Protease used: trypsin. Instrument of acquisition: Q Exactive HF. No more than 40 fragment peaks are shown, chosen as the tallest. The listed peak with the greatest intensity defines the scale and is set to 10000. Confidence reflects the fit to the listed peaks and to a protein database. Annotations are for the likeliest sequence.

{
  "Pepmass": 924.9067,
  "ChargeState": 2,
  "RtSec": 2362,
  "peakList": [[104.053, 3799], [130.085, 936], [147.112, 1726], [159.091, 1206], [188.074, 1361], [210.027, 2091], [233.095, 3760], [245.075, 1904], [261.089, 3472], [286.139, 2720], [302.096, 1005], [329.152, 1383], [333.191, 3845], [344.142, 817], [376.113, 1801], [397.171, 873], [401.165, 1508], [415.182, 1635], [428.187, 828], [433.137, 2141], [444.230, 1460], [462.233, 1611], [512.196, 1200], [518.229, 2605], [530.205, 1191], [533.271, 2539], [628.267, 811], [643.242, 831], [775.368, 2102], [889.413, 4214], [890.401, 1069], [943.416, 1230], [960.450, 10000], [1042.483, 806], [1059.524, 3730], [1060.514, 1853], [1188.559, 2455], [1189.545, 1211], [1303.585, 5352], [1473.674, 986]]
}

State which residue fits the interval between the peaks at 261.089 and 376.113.
Delta = 115.024; match: aspartate (D) (residue mass 115.027).

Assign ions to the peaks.
147.112: y1
333.191: y2
462.233: y3
533.271: y4
775.368: y6
889.413: y7
960.450: y8
1059.524: y9
1188.559: y10
1303.585: y11
261.089: b2
376.113: b3
433.137: b4
130.085: y1-NH3
943.416: y8-NH3
1042.483: y9-NH3
643.242: b6-H2O
233.095: a2
245.075: internal-ED
286.139: internal-DGL
302.096: internal-EDG
344.142: internal-DEV
401.165: internal-DGLD
415.182: internal-EDGL
428.187: internal-ANNQ
104.053: M immonium
159.091: W immonium

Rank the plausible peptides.
- MEDGLDEVANNQAEWK, probability 99%

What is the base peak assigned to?
The annotation at m/z 960.450 is y8, which stands for the last 8 residues (ANNQAEWK), charge 1+.

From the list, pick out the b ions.
b2, b3 and b4.

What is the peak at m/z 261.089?
m/z 261.089 represents b2, namely the first 2 residues (ME), charge 1+.

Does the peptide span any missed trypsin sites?
Missed sites: 0.